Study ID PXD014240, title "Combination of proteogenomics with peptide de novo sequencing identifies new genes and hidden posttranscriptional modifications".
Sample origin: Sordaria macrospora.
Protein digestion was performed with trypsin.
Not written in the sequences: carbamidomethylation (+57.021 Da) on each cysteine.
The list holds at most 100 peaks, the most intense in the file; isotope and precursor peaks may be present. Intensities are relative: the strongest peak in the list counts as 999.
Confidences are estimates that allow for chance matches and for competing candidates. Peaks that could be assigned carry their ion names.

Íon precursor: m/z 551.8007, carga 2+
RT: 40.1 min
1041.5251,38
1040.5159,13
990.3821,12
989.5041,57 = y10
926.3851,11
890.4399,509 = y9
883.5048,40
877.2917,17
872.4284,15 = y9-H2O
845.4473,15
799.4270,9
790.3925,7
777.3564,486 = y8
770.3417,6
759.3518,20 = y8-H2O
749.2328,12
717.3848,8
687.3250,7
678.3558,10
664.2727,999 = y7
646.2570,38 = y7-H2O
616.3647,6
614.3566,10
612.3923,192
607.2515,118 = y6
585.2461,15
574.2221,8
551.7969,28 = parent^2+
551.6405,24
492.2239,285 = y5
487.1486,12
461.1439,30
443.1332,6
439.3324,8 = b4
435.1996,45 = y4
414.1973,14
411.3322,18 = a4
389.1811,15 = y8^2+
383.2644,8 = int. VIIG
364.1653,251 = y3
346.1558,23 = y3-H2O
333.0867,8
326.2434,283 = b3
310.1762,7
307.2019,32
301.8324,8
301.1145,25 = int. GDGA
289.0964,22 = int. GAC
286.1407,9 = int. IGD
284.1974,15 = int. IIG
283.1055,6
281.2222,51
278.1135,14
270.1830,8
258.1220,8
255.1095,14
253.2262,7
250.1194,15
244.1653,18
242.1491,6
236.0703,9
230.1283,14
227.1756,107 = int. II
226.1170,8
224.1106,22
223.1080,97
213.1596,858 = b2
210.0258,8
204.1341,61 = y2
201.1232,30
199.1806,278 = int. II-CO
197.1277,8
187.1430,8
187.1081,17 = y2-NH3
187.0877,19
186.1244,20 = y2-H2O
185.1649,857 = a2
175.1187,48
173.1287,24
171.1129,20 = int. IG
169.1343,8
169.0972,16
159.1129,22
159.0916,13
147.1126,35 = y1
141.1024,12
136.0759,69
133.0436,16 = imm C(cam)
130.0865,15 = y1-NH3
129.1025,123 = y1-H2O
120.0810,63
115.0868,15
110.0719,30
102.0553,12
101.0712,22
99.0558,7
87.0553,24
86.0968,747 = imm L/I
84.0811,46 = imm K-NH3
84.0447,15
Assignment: LVIIGDGACGK - 65%; or LVLLGDGACGK - 35%
Measured neutral mass: 1101.587 Da